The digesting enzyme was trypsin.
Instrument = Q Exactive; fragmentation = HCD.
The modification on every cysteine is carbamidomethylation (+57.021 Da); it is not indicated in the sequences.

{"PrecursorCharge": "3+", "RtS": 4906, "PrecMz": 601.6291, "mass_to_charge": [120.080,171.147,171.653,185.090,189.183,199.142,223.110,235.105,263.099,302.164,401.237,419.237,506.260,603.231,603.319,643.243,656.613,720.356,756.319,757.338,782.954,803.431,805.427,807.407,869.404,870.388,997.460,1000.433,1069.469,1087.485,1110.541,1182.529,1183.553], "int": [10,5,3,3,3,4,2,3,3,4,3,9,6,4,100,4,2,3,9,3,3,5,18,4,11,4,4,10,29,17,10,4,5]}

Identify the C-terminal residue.
That is arginine (R).

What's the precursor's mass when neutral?
Using (m/z − 1.00728) × 3, the mass is 1801.865 Da.

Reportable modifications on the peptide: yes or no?
No modifications to list.

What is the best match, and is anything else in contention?
FDGDAHLLMSIPSPFR
How sure: 0.99

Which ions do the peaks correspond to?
[(419.24, "y3"), (506.26, "y4"), (603.32, "y5"), (302.16, "y5²⁺"), (803.43, "y7"), (263.10, "b2"), (643.24, "b6"), (756.32, "b7"), (869.40, "b8"), (1000.43, "b9"), (1087.49, "b10"), (1069.47, "b10-H2O"), (1182.53, "b11-H2O"), (235.11, "a2"), (185.09, "int(PS)"), (120.08, "imm. F")]

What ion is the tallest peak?
m/z 603.319 is y5: the last 5 residues (PSPFR), charge 1+.

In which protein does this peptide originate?
IgGFc-binding protein (FCGBP, Q9Y6R7), residues 4964 to 4979.

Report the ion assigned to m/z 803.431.
m/z 803.431 is y7: the last 7 residues (SIPSPFR), charge 1+.

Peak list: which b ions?
b2, b6, b7, b8, b9 and b10.